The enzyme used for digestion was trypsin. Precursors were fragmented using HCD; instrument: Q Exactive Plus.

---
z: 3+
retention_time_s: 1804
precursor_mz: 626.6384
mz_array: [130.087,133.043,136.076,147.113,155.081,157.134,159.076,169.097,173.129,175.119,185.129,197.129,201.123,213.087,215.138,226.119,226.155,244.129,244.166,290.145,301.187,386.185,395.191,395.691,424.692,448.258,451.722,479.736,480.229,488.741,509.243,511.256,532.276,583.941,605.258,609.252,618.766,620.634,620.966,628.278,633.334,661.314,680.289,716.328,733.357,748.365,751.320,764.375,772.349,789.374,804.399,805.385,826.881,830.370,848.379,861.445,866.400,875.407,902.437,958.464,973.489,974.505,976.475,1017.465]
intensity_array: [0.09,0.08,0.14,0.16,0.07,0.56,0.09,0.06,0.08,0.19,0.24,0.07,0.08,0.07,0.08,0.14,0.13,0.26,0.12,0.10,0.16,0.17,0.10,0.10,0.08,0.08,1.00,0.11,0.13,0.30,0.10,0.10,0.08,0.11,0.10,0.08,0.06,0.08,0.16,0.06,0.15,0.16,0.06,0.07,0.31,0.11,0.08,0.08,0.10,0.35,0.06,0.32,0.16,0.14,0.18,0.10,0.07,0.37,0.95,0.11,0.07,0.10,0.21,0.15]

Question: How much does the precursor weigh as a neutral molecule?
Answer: M = (m/z − 1.00728) × 3 = 1876.893 Da.

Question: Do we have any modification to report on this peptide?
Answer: No modification to report.

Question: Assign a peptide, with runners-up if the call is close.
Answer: KPAGTYDKDPGDNAFGPK (99%)

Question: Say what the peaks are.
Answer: {"147.113": "y1 +K", "244.166": "y2 +P", "301.187": "y3 +G", "448.258": "y4 +F", "633.334": "y6 +NA", "748.365": "y7 +D", "805.385": "y8 +G", "902.437": "y9 +P", "451.722": "y9²⁺", "1017.465": "y10 +D", "826.881": "y16²⁺", "875.407": "y17²⁺ +P", "583.941": "y17³⁺", "226.155": "b2 +KP", "733.357": "b7", "861.445": "b8 +K", "976.475": "b9 +D", "488.741": "b9²⁺", "866.400": "b17²⁺", "130.087": "y1-NH3", "169.097": "b4-NH3²⁺", "716.328": "b7-NH3", "958.464": "b9-H2O", "479.736": "b9-H2O²⁺", "480.229": "b9-NH3²⁺", "620.634": "precursor-H2O³⁺", "620.966": "precursor-NH3³⁺", "155.081": "internal-PG", "159.076": "internal-GT", "213.087": "internal-DP", "226.119": "internal-PAG", "244.129": "internal-DK", "605.258": "internal-PAGTYD", "136.076": "Y immonium"}